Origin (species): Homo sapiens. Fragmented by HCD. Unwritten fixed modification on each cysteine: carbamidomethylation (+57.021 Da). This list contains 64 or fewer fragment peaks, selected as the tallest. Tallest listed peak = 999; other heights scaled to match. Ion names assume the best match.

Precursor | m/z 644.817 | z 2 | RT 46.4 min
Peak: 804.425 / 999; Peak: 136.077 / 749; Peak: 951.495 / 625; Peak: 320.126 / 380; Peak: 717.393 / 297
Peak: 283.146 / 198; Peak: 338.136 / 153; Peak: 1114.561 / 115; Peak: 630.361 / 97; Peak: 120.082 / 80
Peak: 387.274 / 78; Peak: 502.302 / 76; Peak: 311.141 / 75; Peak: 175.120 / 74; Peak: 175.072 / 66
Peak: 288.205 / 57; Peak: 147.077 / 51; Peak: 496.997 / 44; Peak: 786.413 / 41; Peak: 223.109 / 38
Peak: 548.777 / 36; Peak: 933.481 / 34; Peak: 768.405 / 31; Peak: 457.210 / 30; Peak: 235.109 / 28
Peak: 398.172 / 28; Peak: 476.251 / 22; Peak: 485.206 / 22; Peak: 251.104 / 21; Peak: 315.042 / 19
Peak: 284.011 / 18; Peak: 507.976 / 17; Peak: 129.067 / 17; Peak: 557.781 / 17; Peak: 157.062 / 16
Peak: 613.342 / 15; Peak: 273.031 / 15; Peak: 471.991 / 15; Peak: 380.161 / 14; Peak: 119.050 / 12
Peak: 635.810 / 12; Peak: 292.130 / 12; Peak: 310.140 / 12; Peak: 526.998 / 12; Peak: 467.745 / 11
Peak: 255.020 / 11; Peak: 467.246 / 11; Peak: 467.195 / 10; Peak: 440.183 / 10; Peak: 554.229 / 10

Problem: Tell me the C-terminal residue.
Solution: R, that is, arginine.

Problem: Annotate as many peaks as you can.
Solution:
ion	m/z
y1	175.120
y2	288.205
y3	387.274
y4	502.302
y5	630.361
y6	717.393
y7	804.425
y8	951.495
y8++	476.251
y9	1114.561
y9++	557.781
b2	175.072
b3	338.136
b4	485.206
y7-H2O	786.413
y8-H2O	933.481
y8-H2O++	467.246
y9-H2O++	548.777
b2-H2O	157.062
b3-H2O	320.126
b4-H2O	467.195
b5-H2O	554.229
a2	147.077
a3	310.140
a4	457.210
precursor-H2O++	635.810
int. SY-CO	223.109
int. FS	235.109
int. SY	251.104
int. YF-CO	283.146
int. YF	311.141
int. SYF-H2O	380.161
int. SYF	398.172
immonium F	120.082
immonium Y	136.077
y8-H2O++ 13C	467.745

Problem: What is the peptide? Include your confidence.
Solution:
- SSYFSSQDVLR, 99%

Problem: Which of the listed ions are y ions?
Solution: y1, y2, y3, y4, y5, y6, y7, y8 and y9.